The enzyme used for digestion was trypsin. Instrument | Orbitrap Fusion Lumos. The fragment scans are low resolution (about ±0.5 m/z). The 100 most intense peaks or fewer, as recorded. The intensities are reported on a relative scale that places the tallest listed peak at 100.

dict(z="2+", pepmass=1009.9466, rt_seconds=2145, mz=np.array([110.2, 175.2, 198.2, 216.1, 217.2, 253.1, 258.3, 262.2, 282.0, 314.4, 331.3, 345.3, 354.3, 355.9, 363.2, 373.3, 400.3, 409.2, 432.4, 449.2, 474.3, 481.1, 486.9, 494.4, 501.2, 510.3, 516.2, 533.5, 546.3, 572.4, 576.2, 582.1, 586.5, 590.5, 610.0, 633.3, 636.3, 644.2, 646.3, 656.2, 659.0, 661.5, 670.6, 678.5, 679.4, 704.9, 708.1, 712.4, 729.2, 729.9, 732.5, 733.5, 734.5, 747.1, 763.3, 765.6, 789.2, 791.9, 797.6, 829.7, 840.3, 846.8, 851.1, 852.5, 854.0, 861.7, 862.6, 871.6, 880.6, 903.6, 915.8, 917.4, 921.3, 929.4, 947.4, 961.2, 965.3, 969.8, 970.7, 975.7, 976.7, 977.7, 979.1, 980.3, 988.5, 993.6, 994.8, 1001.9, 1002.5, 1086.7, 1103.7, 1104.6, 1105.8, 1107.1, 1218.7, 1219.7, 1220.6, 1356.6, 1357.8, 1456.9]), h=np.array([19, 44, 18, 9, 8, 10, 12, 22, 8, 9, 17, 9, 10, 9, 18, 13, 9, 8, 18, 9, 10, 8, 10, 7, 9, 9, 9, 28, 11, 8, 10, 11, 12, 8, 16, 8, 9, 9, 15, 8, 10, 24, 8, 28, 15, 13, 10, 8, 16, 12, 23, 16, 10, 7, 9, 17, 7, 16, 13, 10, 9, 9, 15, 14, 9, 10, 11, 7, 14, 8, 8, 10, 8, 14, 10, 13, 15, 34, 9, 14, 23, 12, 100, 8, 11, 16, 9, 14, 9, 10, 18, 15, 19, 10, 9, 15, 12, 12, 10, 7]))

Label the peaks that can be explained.
y1	175.2
y3	331.3
y4	432.4
y5	533.5
y6	661.5
y7	732.5
y9	975.7
y10	1103.7
y11	1218.7
y11++	610.0
y12++	678.5
y13	1456.9
y13++	729.2
b2	262.2
b3	363.2
b4-H2O	474.3
b5-NH3	546.3
b6-H2O	646.3
a6	636.3
immonium H	110.2
y10 M+1	1104.6

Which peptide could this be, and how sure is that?
M[Oxidation]NTEATHDQNEAQTTGVR
ID confidence: firm
Lower-ranked matches: -

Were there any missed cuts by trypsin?
Zero.

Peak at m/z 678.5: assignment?
The annotation at m/z 678.5 is y12++, which stands for the last 12 residues (HDQNEAQTTGVR), charge 2+.

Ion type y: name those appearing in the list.
y1, y3, y4, y5, y6, y7, y9, y10, y11, y12 and y13.

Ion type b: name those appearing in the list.
b2 and b3.